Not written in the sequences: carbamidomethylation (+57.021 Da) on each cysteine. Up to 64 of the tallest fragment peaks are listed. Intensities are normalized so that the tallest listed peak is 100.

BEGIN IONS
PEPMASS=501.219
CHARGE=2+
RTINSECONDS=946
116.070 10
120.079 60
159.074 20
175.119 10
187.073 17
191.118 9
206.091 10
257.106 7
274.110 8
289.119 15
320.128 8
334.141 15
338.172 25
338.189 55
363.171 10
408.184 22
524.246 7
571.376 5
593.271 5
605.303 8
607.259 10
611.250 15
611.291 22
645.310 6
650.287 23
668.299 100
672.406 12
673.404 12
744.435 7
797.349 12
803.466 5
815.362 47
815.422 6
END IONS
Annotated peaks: 120.079 immonium F, 159.074 a2, 175.119 y1, 187.073 b2, 334.141 b3, 338.189 y2, 408.184 y7 2+, 524.246 y4, 593.271 y5-H2O, 650.287 y6-H2O, 668.299 y6, 797.349 y7-H2O, 815.362 y7
Peptide candidates:
  DAFGSADYR (firm)
Chemical formula: C43H60N12O16; Calculated monoisotopic mass: 1000.4250 Da; Intensity explained: 65%; Cleavages seen: 5 of 8

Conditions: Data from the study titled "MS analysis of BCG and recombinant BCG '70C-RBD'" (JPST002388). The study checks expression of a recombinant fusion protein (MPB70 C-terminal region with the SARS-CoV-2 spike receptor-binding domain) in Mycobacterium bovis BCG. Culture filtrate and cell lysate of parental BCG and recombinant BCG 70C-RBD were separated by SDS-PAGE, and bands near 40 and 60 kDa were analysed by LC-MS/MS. The sample: organism: Mycobacterium bovis BCG; medium: Sauton medium; extract: SDS-PAGE gel band, in-gel trypsin digest. Proteolysis was carried out with trypsin. The instrument was TripleTOF 5600.